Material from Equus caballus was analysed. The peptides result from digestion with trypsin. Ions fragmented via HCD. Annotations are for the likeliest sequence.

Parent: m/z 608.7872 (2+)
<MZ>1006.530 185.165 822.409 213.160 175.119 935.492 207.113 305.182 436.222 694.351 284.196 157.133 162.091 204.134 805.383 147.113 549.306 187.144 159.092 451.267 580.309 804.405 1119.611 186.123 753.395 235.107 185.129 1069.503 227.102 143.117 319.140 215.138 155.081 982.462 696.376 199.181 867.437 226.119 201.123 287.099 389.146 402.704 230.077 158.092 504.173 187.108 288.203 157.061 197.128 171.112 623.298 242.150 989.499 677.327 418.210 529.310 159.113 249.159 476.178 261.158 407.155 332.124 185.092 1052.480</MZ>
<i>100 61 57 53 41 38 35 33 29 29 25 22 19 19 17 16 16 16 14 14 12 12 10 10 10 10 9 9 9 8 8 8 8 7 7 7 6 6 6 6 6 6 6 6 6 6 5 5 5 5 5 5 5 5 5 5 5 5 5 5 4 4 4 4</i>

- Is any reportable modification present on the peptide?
  Modifications to report: none.

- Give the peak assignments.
  147.113 y1; 204.134 y2; 305.182 y3; 436.222 y4; 549.306 y5; 696.376 y6; 753.395 y7; 867.437 y8; 982.462 y9; 1069.503 y10; 235.107 b2; 186.123 y2-H2O; 187.108 y2-NH3; 418.210 y4-H2O; 1052.480 y10-NH3; 332.124 b3-H2O; 504.173 b5-NH3; 207.113 a2; 287.099 internal-DNG; 319.140 internal-NGF

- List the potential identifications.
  {"FSDNGFLMTGK": 0.99}